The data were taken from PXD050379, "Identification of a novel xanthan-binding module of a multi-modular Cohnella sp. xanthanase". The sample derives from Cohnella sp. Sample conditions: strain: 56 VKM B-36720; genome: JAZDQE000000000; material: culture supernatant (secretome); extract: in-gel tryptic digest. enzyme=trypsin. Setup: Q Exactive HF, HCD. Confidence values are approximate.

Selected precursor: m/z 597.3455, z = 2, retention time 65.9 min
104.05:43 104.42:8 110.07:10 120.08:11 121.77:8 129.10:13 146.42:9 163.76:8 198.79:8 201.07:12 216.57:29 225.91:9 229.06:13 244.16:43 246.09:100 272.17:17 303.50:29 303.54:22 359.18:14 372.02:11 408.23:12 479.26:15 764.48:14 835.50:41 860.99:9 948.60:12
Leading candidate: MNIAFFLLPK, 0.90
PTMs: none
Elemental formula: C59H92N12O12S
Matched intensity: 64%
Backbone bonds with an ion: 4 of 9
Observed mass: 1192.676 Da
Residues the ladder does not order: M1-N2, F5-L8, P9-K10
Fragment matches:
m/z 246.09: b2
m/z 104.05: imm(M)
m/z 244.16: y2
m/z 835.50: y7
m/z 479.26: internal-IAFF
m/z 764.48: y6
m/z 359.18: b3
m/z 229.06: b2-NH3
m/z 129.10: y1-H2O
m/z 408.23: internal-FFL
m/z 948.60: y8
m/z 120.08: imm(F)